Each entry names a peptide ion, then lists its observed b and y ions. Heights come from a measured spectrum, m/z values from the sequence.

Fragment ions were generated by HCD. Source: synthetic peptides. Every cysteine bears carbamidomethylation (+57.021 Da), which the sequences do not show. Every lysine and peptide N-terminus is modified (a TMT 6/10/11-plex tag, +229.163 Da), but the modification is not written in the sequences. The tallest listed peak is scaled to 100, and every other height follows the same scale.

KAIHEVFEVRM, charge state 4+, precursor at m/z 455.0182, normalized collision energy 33
(454.808 : 100) <b4^2>
(386.278 : 75) <b3^2>
(681.339 : 63) <y5>
(519.329 : 57) <b5^2>
(346.555 : 47) <b5^3>
(303.541 : 29) <b4^3>
(534.270 : 26) <y4>
(405.228 : 23) <y3>
(780.407 : 18) <y6>
(329.736 : 15) <b2^2>
(568.863 : 11) <b6^2>
(379.578 : 8) <b6^3>
(909.450 : 8) <y7>
(771.549 : 7) <b3>
(306.159 : 2) <y2>
(341.173 : 2) <y5^2>
(658.465 : 2) <b2>

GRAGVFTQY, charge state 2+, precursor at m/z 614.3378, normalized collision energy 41
(182.081 : 100) <y1>
(670.420 : 81) <b5>
(409.248 : 71) <b6^2>
(459.772 : 62) <b7^2>
(286.179 : 52) <b4^2>
(335.714 : 48) <b5^2>
(817.488 : 43) <b6>
(523.801 : 38) <b8^2>
(571.351 : 33) <b4>
(443.293 : 24) <b2>
(918.536 : 24) <b7>

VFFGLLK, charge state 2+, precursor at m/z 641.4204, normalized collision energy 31
(953.602 : 100) <y6>
(329.239 : 78) <b1>
(659.465 : 43) <y4>
(806.534 : 42) <y5>
(376.276 : 40) <y1>
(476.307 : 40) <b2>
(623.375 : 25) <b3>
(793.481 : 24) <b5>
(489.360 : 21) <y2>
(906.565 : 21) <b6>
(680.397 : 12) <b4>
(602.444 : 6) <y3>

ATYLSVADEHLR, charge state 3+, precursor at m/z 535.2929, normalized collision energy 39
(565.318 : 100) <b3>
(740.369 : 65) <y6>
(402.255 : 49) <b2>
(554.305 : 43) <y4>
(678.402 : 42) <b4>
(765.434 : 40) <b5>
(669.331 : 35) <y5>
(425.262 : 26) <y3>
(175.119 : 25) <y1>
(926.469 : 21) <y8>
(839.437 : 17) <y7>
(301.207 : 13) <b1>
(288.203 : 12) <y2>
(370.688 : 10) <y6^2>
(335.169 : 6) <y5^2>
(213.135 : 3) <y3^2>
(277.656 : 3) <y4^2>
(864.503 : 3) <b6>
(420.222 : 2) <y7^2>
(1039.553 : 2) <y9>
(1050.567 : 2) <b8>
(1179.609 : 1) <b9>

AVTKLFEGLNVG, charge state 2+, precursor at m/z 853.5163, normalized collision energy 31
(766.466 : 100) <b10^2>
(816.000 : 61) <b11^2>
(709.445 : 38) <b9^2>
(624.392 : 28) <b7^2>
(652.903 : 20) <b8^2>
(559.871 : 9) <b6^2>
(301.207 : 5) <b1>
(400.276 : 5) <b2>
(289.151 : 2) <y3>
(501.323 : 2) <b3>
(858.581 : 2) <b4>
(971.665 : 2) <b5>
(1118.734 : 2) <b6>
(1247.776 : 2) <b7>
(1306.757 : 2) <y10>
(1304.798 : 1) <b8>
(1405.825 : 1) <y11>
(1417.882 : 1) <b9>

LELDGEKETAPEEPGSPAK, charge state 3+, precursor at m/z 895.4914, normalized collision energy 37
(544.366 : 100) <y3>
(785.472 : 95) <y6>
(376.276 : 69) <y1>
(700.408 : 52) <b4>
(472.297 : 46) <b2>
(886.472 : 36) <b6>
(343.254 : 34) <b1>
(737.414 : 27) <b9^2>
(1140.610 : 23) <y9>
(631.398 : 21) <y4>
(772.932 : 21) <b10^2>
(688.419 : 19) <y5>
(686.890 : 17) <b8^2>
(447.313 : 12) <y2>
(585.381 : 11) <b3>
(914.514 : 9) <y7>
(622.369 : 8) <b7^2>
(950.501 : 8) <b13^2>
(272.686 : 7) <y3^2>
(393.240 : 7) <y6^2>
(885.980 : 7) <b12^2>
(757.429 : 5) <b5>
(993.033 : 4) <y15^2>
(1043.557 : 4) <y8>
(1211.647 : 3) <y10>
(1372.772 : 3) <b8>
(821.459 : 2) <b11^2>
(900.001 : 2) <y13^2>
(1312.695 : 2) <y11>